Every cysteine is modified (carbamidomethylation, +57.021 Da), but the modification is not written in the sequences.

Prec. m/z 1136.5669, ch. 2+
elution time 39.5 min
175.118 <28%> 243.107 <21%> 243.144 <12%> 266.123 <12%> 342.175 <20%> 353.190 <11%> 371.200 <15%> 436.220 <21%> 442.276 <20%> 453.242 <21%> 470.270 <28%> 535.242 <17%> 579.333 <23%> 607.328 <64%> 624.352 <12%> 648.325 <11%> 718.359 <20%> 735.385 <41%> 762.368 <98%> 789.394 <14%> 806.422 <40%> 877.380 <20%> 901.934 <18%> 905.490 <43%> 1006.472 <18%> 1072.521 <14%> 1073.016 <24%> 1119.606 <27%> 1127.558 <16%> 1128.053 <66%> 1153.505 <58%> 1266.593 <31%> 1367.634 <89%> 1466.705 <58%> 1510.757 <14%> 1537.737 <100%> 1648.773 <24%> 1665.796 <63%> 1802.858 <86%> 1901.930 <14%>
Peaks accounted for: y1 = 175.118, y5 = 535.242, y6 = 648.325, y7 = 762.368, y10 = 1153.505, y11 = 1266.593, y12 = 1367.634, y13 = 1466.705, y14 = 1537.737, y15 = 1665.796, y16 = 1802.858, y16^2 = 901.934, y17 = 1901.930, y19^2 = 1072.521, b2 = 243.144, b3 = 371.200, b4 = 470.270, b5 = 607.328, b6 = 735.385, b7 = 806.422, b8 = 905.490, b13 = 1510.757, y15-NH3 = 1648.773, b3-H2O = 353.190, b4-NH3 = 453.242, b6-NH3 = 718.359, b7-NH3 = 789.394, a4 = 442.276, a5 = 579.333, parent-H2O^2 = 1127.558, parent-NH3^2 = 1128.053, NQ internal = 243.107, HQ internal = 266.123, NQV internal = 342.175, y19^2+i = 1073.016
Sequence: KNQVHQAVTIFEDNLGSSER
Match confidence: 99%
Next best: none close
Modifications: none
Chemical formula: C96H154N30O34
Theoretical neutral mass: 2271.1244 Da
Precursor mass error: -2.3 ppm
Explained intensity: 93%
Protein: Uncharacterized protein (PHATRDRAFT_46336, B7G0V7)
Residues whose order the peaks leave open: F11-D13, G16-E19

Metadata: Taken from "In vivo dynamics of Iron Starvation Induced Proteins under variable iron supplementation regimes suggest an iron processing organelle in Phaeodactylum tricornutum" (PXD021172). In terms of species, the sample is from Phaeodactylum tricornutum. The study follows the in vivo localisation of fluorescently tagged iron starvation induced proteins in the diatom Phaeodactylum tricornutum under different iron sources and iron status. A global proteomic analysis compared iron-deficient cells with iron-deficient cells exposed to the siderophore-analogue gallium-desferrichrome (Ga(III)-DFCH) to identify cellular responses to siderophores. Cleavage enzyme: trypsin. Instrument | Q Exactive Plus.